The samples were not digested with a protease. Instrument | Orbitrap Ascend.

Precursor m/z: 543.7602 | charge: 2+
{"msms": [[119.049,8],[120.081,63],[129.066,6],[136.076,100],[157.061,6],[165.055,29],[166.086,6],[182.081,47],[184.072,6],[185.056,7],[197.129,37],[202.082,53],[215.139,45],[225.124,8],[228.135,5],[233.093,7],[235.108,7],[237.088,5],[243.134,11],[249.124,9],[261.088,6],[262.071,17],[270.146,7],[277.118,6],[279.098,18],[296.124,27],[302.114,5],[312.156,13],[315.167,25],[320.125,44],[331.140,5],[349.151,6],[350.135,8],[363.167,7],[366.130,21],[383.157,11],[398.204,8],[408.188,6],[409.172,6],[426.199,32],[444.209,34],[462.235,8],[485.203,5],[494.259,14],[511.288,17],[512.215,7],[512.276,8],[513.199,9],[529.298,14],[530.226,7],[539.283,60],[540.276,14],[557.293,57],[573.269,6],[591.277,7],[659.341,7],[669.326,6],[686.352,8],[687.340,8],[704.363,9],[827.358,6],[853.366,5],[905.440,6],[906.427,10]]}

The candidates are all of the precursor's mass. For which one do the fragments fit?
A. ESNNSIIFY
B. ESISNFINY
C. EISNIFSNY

C, EISNIFSNY.

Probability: 99%
Explained peaks: 136.076 -> immonium Y, 120.081 -> immonium F, 539.283 -> b5-H2O, 557.293 -> b5, 202.082 -> internal SN, 182.081 -> y1, 215.139 -> a2, 444.209 -> b4, 426.199 -> b4-H2O, 296.124 -> y2, 315.167 -> internal ISN, 366.130 -> y3-NH3, 279.098 -> y2-NH3, 529.298 -> a5, 312.156 -> b3-H2O, 383.157 -> y3, 243.134 -> b2, 704.363 -> b6, 513.199 -> y4-NH3, 686.352 -> b6-H2O, 687.340 -> b6-NH3, 462.235 -> internal SNIF, 225.124 -> b2-H2O, 530.226 -> y4, 512.215 -> y4-H2O, 235.108 -> internal FS, 349.151 -> internal FSN, 184.072 -> internal SN-H2O, 905.440 -> b8, 827.358 -> y7-NH3, 331.140 -> internal FSN-H2O, 228.135 -> internal NI